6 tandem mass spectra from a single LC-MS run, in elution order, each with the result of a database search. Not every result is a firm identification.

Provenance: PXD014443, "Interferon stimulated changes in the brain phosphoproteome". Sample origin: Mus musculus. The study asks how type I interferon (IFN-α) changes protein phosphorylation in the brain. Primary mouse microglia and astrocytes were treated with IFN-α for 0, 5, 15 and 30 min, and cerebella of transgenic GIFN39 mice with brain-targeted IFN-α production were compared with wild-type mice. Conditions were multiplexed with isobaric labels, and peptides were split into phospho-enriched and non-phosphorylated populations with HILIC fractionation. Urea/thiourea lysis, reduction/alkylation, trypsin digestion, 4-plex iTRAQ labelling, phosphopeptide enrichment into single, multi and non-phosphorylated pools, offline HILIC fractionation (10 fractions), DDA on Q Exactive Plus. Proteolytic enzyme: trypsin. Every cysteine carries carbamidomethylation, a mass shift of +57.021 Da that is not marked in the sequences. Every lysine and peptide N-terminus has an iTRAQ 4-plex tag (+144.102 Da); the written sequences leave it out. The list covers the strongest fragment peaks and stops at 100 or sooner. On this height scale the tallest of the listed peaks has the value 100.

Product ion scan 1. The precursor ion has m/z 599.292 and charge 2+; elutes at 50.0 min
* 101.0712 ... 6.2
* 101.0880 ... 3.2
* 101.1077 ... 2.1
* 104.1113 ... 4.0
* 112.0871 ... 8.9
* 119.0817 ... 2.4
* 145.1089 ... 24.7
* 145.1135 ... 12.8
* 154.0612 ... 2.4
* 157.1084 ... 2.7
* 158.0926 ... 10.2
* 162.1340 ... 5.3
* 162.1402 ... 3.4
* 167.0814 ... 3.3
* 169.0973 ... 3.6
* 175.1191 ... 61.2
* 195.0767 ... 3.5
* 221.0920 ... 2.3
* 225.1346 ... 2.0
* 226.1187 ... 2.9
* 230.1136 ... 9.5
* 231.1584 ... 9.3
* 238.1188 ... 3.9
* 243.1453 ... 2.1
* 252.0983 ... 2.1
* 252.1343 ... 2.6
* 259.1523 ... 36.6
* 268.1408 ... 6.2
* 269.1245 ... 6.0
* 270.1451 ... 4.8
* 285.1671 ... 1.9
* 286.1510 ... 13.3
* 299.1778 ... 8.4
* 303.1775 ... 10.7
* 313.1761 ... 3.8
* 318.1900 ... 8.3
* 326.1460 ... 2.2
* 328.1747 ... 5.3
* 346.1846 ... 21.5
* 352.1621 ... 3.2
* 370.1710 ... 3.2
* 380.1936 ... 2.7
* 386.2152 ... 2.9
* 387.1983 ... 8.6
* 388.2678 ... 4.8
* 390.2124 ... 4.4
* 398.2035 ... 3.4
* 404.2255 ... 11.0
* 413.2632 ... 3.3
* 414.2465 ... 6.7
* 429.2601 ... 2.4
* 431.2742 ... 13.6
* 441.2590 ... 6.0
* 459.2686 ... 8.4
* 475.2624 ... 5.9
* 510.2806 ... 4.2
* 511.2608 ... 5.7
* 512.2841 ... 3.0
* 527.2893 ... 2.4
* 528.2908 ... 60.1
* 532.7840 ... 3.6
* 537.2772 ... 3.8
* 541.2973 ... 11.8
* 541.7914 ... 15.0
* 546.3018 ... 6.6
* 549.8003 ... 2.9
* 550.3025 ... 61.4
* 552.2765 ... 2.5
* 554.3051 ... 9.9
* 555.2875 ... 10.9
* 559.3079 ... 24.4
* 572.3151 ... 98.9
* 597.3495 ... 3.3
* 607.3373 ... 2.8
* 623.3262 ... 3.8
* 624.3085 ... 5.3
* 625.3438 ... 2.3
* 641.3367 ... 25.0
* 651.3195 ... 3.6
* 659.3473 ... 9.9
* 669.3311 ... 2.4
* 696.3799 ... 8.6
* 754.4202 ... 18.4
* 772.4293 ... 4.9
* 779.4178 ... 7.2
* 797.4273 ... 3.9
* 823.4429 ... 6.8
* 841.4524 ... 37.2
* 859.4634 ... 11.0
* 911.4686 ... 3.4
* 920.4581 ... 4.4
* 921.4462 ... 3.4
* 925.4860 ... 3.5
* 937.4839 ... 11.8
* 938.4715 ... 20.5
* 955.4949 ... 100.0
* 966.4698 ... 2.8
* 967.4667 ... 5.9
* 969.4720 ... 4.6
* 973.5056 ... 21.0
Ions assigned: y1 (175.1191), y2 (303.1775), y3 (404.2255), y4 (475.2624), y5 (572.3151), b1 (259.1523), b2 (346.1846), b3 (459.2686), y1-H2O (157.1084), y1-NH3 (158.0926), y2-H2O (285.1671), y2-NH3 (286.1510), y3-H2O (386.2152), y3-NH3 (387.1983), y5-H2O (554.3051), y5-NH3 (555.2875), y6-H3PO4 (641.3367), y7-H3PO4 (754.4202), y8-H3PO4 (841.4524), b2-H2O (328.1747), b3-H2O (441.2590), b4-H3PO4 (528.2908), b5-H3PO4 (625.3438), b6-H3PO4 (696.3799), b7-H3PO4 (797.4273), b8-H3PO4 (925.4860), a1 (231.1584), a2 (318.1900), a3 (431.2742), prec-H3PO4 2+ (550.3025), internal PA (169.0973), internal TQ (230.1136), internal PAT-H2O (252.1343), internal PAT (270.1451), internal PATQ (398.2035), Q immonium (101.0712), R-NH3 immonium (112.0871), tag ion (145.1089)
Leading candidate: NSLS(ph)PATQR
Chance of being right: 0.99

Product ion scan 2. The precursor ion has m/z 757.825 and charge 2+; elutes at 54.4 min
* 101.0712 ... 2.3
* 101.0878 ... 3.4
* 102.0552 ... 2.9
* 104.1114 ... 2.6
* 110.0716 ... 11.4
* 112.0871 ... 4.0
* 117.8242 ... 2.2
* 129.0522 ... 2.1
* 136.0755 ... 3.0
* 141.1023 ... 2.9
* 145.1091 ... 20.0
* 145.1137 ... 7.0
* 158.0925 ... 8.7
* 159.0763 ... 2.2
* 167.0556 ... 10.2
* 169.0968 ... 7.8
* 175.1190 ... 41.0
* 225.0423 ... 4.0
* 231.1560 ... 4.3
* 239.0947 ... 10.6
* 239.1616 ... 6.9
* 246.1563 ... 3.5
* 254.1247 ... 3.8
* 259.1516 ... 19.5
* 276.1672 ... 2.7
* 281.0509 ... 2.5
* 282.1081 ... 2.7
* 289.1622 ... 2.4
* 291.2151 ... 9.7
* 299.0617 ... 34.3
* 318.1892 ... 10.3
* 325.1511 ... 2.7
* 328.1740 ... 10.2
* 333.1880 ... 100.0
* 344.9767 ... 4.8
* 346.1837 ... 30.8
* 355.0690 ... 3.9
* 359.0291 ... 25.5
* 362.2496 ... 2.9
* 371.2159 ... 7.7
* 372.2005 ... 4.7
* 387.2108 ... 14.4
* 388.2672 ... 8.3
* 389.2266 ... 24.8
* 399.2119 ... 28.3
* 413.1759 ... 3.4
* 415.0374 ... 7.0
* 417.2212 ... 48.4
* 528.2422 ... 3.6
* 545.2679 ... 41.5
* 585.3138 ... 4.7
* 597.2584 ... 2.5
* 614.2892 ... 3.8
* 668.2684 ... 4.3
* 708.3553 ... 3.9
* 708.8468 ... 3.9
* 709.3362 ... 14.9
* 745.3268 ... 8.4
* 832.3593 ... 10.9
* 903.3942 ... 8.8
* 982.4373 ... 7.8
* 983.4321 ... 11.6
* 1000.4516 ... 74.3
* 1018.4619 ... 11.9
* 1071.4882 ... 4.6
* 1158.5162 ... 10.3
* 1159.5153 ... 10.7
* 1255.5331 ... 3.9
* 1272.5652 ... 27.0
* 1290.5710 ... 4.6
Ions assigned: y1 (175.1190), y2 (276.1672), y3 (333.1880), y5 (545.2679), b1 (259.1516), b2 (346.1837), b3 (417.2212), b5 (585.3138), y1-NH3 (158.0925), y5-NH3 (528.2422), y6-H3PO4 (614.2892), y7-H3PO4 (745.3268), y8-H3PO4 (832.3593), y9-H3PO4 (903.3942), y10-H3PO4 (1000.4516), y11-H3PO4 (1071.4882), y12-H3PO4 (1158.5162), b2-H2O (328.1740), b3-H2O (399.2119), a1 (231.1560), a2 (318.1892), a3 (389.2266), internal AP-CO (141.1023), internal SA (159.0763), internal AP (169.0968), R-NH3 immonium (112.0871), tag ion (145.1091), y12-H3PO4 13C (1159.5153)
Leading candidate: NSAPASMS(ph)PDGTR
Chance of being right: 0.98

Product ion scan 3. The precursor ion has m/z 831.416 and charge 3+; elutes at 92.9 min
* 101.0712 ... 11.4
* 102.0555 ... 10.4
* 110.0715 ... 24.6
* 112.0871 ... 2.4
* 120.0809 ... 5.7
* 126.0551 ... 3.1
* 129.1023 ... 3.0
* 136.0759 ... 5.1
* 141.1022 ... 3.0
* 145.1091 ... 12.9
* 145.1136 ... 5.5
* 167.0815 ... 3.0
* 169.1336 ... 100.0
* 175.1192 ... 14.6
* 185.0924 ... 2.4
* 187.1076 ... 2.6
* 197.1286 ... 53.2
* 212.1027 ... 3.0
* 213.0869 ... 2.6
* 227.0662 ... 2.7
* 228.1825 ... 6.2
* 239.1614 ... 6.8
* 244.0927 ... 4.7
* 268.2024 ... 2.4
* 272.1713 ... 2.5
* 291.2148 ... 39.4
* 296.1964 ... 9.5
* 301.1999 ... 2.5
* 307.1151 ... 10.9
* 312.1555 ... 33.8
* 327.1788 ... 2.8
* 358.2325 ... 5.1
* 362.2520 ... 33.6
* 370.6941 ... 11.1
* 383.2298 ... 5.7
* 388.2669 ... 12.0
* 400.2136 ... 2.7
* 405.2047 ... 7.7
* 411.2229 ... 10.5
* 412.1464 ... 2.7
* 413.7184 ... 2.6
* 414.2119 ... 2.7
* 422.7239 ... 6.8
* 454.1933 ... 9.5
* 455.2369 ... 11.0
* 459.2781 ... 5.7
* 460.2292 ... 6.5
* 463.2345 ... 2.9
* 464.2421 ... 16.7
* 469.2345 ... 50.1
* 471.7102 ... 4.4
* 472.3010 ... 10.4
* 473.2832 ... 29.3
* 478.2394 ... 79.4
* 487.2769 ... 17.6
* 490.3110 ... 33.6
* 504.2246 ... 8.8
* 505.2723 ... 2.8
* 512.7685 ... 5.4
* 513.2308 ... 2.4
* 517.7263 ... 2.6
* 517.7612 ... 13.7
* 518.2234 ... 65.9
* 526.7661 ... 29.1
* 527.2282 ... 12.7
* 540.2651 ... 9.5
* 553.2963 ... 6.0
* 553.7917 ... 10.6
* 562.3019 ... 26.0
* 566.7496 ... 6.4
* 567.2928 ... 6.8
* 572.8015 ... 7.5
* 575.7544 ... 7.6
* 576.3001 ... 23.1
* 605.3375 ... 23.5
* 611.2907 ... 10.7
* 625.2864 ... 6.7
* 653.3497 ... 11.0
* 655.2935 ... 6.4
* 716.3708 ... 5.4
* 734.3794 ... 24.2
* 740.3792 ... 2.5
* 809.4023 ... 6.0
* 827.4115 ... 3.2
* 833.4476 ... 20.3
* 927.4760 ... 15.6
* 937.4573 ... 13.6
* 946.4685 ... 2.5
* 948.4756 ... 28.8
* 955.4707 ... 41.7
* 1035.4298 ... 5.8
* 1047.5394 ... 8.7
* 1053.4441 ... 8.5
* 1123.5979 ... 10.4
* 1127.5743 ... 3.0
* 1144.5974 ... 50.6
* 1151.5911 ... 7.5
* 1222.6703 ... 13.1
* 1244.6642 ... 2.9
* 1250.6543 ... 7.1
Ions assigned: y1 (291.2148), y2 (362.2520), y3 (490.3110), y4 (605.3375), y5 (734.3794), y6 (833.4476), y7 (948.4756), y8 (1047.5394), y9 (1144.5974), y9 2+ (572.8015), b2 (358.2325), b3 (487.2769), b8 (1053.4441), b8 2+ (527.2282), b9 2+ (575.7544), b10 2+ (625.2864), y3-H2O (472.3010), y3-NH3 (473.2832), y5-H2O (716.3708), y9-NH3 (1127.5743), b5-H3PO4 (653.3497), b5-H3PO4 2+ (327.1788), b6-H3PO4 (740.3792), b6-H3PO4 2+ (370.6941), b7-H3PO4 (827.4115), b7-H3PO4 2+ (414.2119), b7-H2O 2+ (454.1933), b8-H3PO4 (955.4707), b8-H2O (1035.4298), b8-H3PO4 2+ (478.2394), b8-H2O 2+ (518.2234), b9-H3PO4 2+ (526.7661), b9-H2O 2+ (566.7496), b10-H3PO4 (1151.5911), b10-H3PO4 2+ (576.3001), b11-H3PO4 (1250.6543), a3 (459.2781), internal PV-CO (169.1336), internal PV (197.1286), internal DQ (244.0927), internal PVV (296.1964), internal PVD (312.1555), internal VPVD (411.2229), internal PVDVE (540.2651), internal PVDVED (655.2935), Q immonium (101.0712), E immonium (102.0555), R-NH3 immonium (112.0871), tag ion (145.1091)
Leading candidate: GREPS(ph)SSQPVVPVDVEDQAK
Chance of being right: 0.85
Runners-up: GREPSS(ph)SQPVVPVDVEDQAK (0.15)
Positional isomers that this scan does not fully resolve.

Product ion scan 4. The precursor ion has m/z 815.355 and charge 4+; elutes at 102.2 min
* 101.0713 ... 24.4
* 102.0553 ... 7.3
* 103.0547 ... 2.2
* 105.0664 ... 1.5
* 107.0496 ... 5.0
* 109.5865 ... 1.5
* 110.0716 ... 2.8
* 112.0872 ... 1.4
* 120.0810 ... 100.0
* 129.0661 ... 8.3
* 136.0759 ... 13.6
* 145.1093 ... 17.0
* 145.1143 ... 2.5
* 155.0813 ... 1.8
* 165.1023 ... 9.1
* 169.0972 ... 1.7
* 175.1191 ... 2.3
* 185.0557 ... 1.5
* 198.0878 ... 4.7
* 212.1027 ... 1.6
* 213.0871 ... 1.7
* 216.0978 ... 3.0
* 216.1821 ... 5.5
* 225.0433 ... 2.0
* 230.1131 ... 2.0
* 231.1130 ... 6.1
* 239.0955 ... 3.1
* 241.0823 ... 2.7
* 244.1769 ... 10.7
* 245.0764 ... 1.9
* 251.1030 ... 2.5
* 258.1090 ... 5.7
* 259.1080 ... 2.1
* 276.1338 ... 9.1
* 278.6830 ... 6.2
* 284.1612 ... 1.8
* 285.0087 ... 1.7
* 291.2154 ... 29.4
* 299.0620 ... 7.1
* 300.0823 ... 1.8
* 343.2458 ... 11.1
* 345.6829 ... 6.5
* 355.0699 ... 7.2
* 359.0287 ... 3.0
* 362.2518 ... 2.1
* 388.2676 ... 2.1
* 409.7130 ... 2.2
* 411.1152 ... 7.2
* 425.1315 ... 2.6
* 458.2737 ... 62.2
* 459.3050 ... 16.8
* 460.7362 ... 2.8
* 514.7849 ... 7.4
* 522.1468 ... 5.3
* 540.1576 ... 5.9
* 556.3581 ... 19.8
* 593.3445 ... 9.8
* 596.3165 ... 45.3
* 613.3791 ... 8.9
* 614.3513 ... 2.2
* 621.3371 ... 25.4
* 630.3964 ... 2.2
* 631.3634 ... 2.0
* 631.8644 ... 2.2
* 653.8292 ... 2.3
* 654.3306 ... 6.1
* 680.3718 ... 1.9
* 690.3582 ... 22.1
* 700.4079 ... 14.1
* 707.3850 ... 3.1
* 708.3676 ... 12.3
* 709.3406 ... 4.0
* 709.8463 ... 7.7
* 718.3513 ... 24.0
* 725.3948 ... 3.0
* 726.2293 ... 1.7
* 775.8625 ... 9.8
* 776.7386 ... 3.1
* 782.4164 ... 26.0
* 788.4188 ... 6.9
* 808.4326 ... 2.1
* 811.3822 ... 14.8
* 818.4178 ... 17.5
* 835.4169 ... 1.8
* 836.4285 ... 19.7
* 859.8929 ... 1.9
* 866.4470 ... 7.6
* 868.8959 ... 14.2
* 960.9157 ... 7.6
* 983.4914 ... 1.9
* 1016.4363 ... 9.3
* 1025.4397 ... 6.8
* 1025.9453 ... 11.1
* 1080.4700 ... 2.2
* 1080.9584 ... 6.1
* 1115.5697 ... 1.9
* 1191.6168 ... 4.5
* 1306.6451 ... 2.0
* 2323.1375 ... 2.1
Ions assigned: y1 (291.2154), y2 (362.2518), y3 (459.3050), y4 (556.3581), y4 2+ (278.6830), y5 (613.3791), y6 (700.4079), y9 2+ (514.7849), y10 (1191.6168), y10 2+ (596.3165), y11 (1306.6451), y11 2+ (653.8292), y12 2+ (718.3513), y13 2+ (775.8625), y14 2+ (811.3822), y15 2+ (868.8959), b1 (244.1769), b2 (343.2458), b3 (458.2737), b4 (621.3371), b5 (708.3676), b6 (836.4285), b7 (983.4914), y12-H2O 2+ (709.3406), y15-H2O 2+ (859.8929), y17-H3PO4 2+ (960.9157), y18-H3PO4 2+ (1025.4397), b5-H2O (690.3582), b6-H2O (818.4178), a1 (216.1821), a4 (593.3445), a5 (680.3718), a6 (808.4326), internal GP (155.0813), internal PA (169.0972), internal SQ-H2O (198.0878), internal SQ (216.0978), internal QE-CO (230.1131), internal DE (245.0764), internal YS (251.1030), internal QE (258.1090), internal QF (276.1338), Q immonium (101.0713), E immonium (102.0553), R-NH3 immonium (112.0872), F immonium (120.0810), Y immonium (136.0759), tag ion (145.1093), y18-H3PO4 2+ 13C (1025.9453)
Leading candidate: VVDYSQFQES(ph)DDADEDYGRDSGPPAK
Chance of being right: 0.99

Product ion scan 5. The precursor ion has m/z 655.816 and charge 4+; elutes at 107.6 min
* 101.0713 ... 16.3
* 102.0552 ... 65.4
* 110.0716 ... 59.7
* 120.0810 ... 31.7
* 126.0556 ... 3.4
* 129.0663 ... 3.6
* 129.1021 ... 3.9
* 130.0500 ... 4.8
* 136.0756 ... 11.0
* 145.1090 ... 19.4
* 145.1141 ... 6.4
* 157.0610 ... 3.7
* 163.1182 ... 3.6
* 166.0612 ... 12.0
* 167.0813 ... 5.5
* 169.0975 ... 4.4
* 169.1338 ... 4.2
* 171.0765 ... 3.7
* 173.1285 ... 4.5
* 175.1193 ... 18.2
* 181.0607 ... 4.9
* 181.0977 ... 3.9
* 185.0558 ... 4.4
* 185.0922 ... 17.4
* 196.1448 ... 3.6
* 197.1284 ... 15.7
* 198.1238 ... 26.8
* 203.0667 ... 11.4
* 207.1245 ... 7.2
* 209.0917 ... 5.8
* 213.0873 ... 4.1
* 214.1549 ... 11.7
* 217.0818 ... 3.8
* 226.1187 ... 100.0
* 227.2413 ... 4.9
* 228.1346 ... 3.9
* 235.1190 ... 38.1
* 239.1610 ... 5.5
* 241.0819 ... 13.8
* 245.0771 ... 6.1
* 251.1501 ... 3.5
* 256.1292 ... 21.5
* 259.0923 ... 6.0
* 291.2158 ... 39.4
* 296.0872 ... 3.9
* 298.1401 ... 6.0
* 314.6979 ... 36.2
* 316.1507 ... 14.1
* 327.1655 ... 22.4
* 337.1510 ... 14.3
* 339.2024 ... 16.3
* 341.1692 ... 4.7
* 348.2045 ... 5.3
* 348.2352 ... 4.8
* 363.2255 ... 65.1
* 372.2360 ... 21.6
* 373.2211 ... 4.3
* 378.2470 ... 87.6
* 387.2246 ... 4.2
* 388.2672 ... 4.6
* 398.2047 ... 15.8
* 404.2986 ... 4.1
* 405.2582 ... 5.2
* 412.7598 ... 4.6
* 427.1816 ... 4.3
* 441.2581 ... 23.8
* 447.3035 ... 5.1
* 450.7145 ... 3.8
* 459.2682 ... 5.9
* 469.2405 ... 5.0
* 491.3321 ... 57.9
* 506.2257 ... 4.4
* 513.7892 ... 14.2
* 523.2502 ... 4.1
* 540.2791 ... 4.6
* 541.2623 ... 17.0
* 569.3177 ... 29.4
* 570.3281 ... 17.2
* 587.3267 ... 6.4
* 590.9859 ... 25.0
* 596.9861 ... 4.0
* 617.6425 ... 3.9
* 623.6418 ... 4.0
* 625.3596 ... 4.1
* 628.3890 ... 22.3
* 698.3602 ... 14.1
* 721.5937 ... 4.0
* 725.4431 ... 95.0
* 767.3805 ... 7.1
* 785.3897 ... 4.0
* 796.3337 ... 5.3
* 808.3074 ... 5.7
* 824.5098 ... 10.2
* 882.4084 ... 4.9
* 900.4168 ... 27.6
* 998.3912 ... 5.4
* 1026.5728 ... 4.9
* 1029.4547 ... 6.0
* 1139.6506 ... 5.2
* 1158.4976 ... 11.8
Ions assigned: y1 (291.2158), y2 (378.2470), y3 (491.3321), y4 (628.3890), y4 2+ (314.6979), y5 (725.4431), y5 2+ (363.2255), y6 (824.5098), y6 2+ (412.7598), y8 (1026.5728), y8 2+ (513.7892), y9 (1139.6506), y9 2+ (570.3281), b2 (372.2360), b5 (796.3337), b7 (998.3912), y10-H2O 2+ (625.3596), b3-H3PO4 (441.2581), b4-H3PO4 (569.3177), b5-H3PO4 (698.3602), b6-H3PO4 (785.3897), b7-H3PO4 (900.4168), b8-H3PO4 (1029.4547), b9-H3PO4 (1158.4976), internal VP-CO (169.1338), internal SD-H2O (185.0558), internal VP (197.1284), internal PQ-CO (198.1238), internal SD (203.0667), internal PH-CO (207.1245), internal ES (217.0818), internal PQ (226.1187), internal PH (235.1190), internal EE-H2O (241.0819), internal DE (245.0771), internal HI (251.1501), internal EE (259.0923), internal ISD-H2O (298.1401), internal ISD (316.1507), internal PQI (339.2024), internal PHI (348.2045), internal PQISD (541.2623), Q immonium (101.0713), E immonium (102.0552), H immonium (110.0716), tag ion (145.1090)
Leading candidate: LNS(ph)QESDEEPQISDVPHISK
Chance of being right: 0.65
Runners-up: LNSQES(ph)DEEPQISDVPHISK (0.35)
Positional isomers that this scan does not fully resolve.

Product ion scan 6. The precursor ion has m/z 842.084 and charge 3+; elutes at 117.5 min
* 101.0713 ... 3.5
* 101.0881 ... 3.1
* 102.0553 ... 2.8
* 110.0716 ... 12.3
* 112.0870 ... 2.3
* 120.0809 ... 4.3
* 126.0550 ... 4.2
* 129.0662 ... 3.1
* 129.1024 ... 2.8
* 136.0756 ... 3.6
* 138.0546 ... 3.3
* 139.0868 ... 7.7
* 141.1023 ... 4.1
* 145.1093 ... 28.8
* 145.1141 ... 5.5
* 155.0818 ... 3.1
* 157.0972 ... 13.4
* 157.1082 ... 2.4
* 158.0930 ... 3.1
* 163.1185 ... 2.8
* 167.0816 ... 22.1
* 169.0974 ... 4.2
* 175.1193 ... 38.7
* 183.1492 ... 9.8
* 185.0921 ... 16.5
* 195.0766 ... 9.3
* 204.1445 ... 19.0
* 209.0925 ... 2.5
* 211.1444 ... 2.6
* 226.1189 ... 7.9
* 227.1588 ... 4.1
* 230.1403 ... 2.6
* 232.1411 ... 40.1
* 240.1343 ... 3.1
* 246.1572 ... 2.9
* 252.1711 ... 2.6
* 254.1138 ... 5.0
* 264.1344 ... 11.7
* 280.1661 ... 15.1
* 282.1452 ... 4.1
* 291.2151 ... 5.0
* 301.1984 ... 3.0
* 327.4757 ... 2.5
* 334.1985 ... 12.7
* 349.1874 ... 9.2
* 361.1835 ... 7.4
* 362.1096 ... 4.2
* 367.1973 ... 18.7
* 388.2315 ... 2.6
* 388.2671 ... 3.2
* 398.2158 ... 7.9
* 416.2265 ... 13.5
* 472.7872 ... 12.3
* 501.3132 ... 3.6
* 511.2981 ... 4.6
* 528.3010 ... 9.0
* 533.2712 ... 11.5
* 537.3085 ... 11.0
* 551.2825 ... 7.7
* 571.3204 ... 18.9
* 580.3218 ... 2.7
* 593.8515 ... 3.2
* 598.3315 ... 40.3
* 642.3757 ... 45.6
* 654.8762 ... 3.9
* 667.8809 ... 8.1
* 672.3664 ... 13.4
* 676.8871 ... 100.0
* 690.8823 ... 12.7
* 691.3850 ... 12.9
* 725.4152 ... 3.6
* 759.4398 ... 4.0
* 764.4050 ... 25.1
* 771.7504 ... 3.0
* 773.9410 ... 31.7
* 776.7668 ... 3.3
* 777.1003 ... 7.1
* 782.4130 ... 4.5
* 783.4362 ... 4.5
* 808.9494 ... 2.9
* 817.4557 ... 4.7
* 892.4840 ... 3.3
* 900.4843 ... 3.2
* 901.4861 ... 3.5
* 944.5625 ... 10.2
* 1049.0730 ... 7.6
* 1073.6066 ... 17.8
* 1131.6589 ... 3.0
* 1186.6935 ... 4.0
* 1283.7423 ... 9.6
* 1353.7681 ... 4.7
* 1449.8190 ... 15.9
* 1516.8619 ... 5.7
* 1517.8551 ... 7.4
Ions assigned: y1 (175.1193), y3 (361.1835), y5 (571.3204), y6 (672.3664), y7 (944.5625), y7 2+ (472.7872), y8 (1073.6066), y8 2+ (537.3085), y9 (1186.6935), y9 2+ (593.8515), y10 (1283.7423), y10 2+ (642.3757), b1 (232.1411), b3 (416.2265), y1-H2O (157.1082), y1-NH3 (158.0930), y8-H2O 2+ (528.3010), y11-H3PO4 2+ (676.8871), y12-H3PO4 (1449.8190), y12-H3PO4 2+ (725.4152), y13-H3PO4 2+ (773.9410), y14-H3PO4 2+ (817.4557), b3-H2O (398.2158), b4-H2O (511.2981), b5-H3PO4 (598.3315), b7-H3PO4 (782.4130), a1 (204.1445), a2 (301.1984), a3 (388.2315), internal PS-CO (157.0972), internal PS-H2O (167.0816), internal PI-CO (183.1492), internal PS (185.0921), internal PI (211.1444), internal PSP-H2O (264.1344), internal PSP (282.1452), internal PPS(ph) (362.1096), E immonium (102.0553), R-NH3 immonium (112.0870), tag ion (145.1093)
Leading candidate: SPSLS(ph)PSPPS(ph)PIEKTPLGER
Chance of being right: 0.98